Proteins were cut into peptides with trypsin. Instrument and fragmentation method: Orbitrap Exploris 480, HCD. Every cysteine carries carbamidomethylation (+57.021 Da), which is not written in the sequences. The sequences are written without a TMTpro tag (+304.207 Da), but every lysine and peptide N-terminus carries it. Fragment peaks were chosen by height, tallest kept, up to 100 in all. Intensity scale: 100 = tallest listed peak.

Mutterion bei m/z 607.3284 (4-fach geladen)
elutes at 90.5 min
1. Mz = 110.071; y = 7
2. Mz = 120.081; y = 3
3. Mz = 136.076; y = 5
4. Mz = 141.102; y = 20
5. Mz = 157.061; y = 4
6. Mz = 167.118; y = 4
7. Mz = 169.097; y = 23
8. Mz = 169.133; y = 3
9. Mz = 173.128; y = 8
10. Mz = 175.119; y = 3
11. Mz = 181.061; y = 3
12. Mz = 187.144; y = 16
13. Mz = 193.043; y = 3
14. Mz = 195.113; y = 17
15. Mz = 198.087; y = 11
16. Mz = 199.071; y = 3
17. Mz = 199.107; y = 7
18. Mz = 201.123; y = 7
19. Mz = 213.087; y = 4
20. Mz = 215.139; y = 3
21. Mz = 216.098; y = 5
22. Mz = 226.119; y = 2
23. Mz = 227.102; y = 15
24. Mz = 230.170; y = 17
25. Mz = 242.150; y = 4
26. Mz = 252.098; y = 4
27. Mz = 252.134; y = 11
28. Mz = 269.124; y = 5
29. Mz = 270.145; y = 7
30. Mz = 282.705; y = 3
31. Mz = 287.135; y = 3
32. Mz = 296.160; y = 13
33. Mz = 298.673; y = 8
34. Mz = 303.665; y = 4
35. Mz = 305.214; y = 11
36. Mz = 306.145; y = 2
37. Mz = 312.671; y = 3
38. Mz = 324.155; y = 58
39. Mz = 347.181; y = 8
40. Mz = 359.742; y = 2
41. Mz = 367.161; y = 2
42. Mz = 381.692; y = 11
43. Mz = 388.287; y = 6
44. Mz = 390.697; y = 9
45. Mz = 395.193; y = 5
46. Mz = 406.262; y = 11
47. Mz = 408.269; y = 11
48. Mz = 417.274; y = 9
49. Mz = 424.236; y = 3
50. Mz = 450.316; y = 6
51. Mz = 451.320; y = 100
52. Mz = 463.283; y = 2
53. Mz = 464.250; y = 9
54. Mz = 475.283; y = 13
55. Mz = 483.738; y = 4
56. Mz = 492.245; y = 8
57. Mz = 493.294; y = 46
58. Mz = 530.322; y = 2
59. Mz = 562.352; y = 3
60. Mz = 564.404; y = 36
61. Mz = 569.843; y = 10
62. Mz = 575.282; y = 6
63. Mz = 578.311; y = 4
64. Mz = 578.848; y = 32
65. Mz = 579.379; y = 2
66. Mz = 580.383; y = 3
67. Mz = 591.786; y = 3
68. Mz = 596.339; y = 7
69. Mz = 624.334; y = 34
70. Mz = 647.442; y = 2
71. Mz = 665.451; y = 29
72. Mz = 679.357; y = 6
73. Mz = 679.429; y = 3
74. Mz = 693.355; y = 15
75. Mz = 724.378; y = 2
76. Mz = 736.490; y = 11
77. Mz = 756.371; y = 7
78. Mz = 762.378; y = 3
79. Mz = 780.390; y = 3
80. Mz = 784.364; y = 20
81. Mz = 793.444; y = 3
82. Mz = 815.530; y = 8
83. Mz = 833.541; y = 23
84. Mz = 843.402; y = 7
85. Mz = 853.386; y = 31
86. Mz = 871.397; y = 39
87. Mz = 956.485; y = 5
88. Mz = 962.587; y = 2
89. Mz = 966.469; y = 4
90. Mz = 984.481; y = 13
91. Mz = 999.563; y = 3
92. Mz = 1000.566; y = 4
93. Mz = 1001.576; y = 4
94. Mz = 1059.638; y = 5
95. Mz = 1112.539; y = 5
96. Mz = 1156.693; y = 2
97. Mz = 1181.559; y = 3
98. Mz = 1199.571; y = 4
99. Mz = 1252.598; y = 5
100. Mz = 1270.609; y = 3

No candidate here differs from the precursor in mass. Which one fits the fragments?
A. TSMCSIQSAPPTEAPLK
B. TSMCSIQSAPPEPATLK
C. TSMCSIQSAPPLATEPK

Option B. Counting the matched b and y ions gives 17 for A, 21 for B and 15 for C.

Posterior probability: 0.99
Fragment matches: 451.320 [y1], 324.155 [int(PPE)], 493.294 [b2], 871.397 [b5], 564.404 [y2], 624.334 [b3], 578.848 [y8++], 853.386 [b5-H2O], 665.451 [y3], 833.541 [y5], 169.097 [int(AP)], 784.364 [b4], 141.102 [int(AP-CO)], 195.113 [int(PP)], 187.144 [int(TL-CO)], 227.102 [int(PE)], 984.481 [b6], 475.283 [b2-H2O], 198.087 [int(QS-H2O)], 736.490 [y4], 406.262 [b1], 408.269 [y5-H2O++], 305.214 [whole tag], 252.134 [int(PAT-H2O)], 569.843 [y8-H2O++], 417.274 [y5++], 173.128 [int(SI-CO)], 815.530 [y5-H2O], 492.245 [int(PPEPA)], 270.145 [int(PAT)], 843.402 [a5], 596.339 [a3], 756.371 [a4], 201.123 [int(SI)], 199.107 [int(PE-CO)], 216.098 [int(QS)], 1059.638 [y7], 956.485 [a6], 1112.539 [b7], 395.193 [int(APPE)], 1252.598 [b9-H2O], 269.124 [int(QSA-H2O)], 1199.571 [b8], 167.118 [int(PP-CO)], 966.469 [b6-H2O], 242.150 [int(IQ)], 1270.609 [b9], 1181.559 [b8-H2O], 287.135 [int(QSA)], 215.139 [int(TL)], 282.705 [y2++], 306.145 [int(PPE-H2O)], 359.742 [y4-H2O++], 962.587 [y6], 1156.693 [y8], 530.322 [y7++], 647.442 [y3-H2O]